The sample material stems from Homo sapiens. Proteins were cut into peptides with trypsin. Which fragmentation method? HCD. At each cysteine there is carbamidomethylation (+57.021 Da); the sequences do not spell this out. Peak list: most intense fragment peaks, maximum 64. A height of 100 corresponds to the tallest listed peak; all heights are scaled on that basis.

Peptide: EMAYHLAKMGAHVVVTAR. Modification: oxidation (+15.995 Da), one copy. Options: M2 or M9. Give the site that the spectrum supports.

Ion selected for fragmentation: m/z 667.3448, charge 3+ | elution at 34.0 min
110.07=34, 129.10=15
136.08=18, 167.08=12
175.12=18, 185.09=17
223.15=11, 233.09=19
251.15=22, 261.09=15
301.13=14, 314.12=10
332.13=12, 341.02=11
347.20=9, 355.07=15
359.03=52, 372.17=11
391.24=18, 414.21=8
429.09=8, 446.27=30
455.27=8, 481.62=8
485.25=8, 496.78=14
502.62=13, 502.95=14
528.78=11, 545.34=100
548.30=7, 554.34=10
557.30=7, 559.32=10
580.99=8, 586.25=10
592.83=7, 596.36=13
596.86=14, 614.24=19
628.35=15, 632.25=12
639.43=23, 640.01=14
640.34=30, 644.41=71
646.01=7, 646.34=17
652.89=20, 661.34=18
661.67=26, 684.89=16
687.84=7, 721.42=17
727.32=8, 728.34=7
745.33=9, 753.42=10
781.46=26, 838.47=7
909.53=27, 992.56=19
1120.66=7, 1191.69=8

With the modification on M9 there is a fit to b2 at 261.09, y12++ at 628.35 and y13++ at 684.89; with it on M2 there is not. Site = M9; peptide = EMAYHLAKM(+15.99)GAHVVVTAR.

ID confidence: 0.99
Peak labels: y5 545.34, y6 644.41, imm(H) 110.07, y4 446.27, y9 909.53, parent-NH3+++ 661.67, y7 781.46, int. HL 251.15, y13-CH4SO++ 652.89, y10-CH4SO 992.56, a2 233.09, b5-H2O 614.24, imm(Y) 136.08, parent-H2O+++ 661.34, y7++ 391.24, y1 175.12, y14-CH4SO++ 721.42, y13++ 684.89, y12++ 628.35, b2 261.09, int. YH 301.13, y10-CH4SO++ 496.78, b5 632.25, b3 332.13, int. HL-CO 223.15, int. AYH 372.17, y10++ 528.78, y14++ 753.42, b3-H2O 314.12, b6 745.33, y3 347.20, b6-H2O 727.32, int. YHL 414.21, int. AYHL 485.25, y9++ 455.27, y12-CH4SO 1191.69, parent-CH4SO+++ 646.01, y11-CH4SO 1120.66, y11++ 592.83